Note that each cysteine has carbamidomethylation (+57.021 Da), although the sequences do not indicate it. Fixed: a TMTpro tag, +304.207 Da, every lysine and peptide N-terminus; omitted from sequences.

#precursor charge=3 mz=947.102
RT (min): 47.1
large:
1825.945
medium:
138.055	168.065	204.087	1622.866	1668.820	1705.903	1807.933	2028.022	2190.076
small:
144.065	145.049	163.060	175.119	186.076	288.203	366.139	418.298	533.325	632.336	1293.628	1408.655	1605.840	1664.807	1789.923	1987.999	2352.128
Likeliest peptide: IDSTGN[Glycan:HexNAc2Hex5]VTNELR
Posterior probability: 0.90
Not ruled out: none close
Modifications: an N-glycan of composition HexNAc2Hex5 on N6 | Formula: C107[13C]7H192N20[15N]2O60 | Explained intensity: 71% | Protein: Attractin (Atrn, Q99J86) | Residues: 414-425 | Taxon: Rattus norvegicus | Precursor neutral mass: 2838.284 Da | Residues the ladder does not order: S3-V7, T8-E10
Peak annotations: 138.055 is HexNAc fragment, 144.065 is HexNAc fragment, 168.065 is HexNAc-2H2O, 175.119 is y1, 186.076 is HexNAc-H2O, 204.087 is HexNAc, 288.203 is y2, 366.139 is HexHexNAc, 418.298 is b1, 533.325 is b2, 632.336 is y5, 1622.866 is Y0, 1825.945 is Y1

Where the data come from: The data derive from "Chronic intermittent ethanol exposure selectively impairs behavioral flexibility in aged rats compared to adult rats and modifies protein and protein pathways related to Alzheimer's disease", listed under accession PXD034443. This sample is of Rattus norvegicus origin. Protein cleavage by trypsin. The spectra were recorded on Q Exactive HF.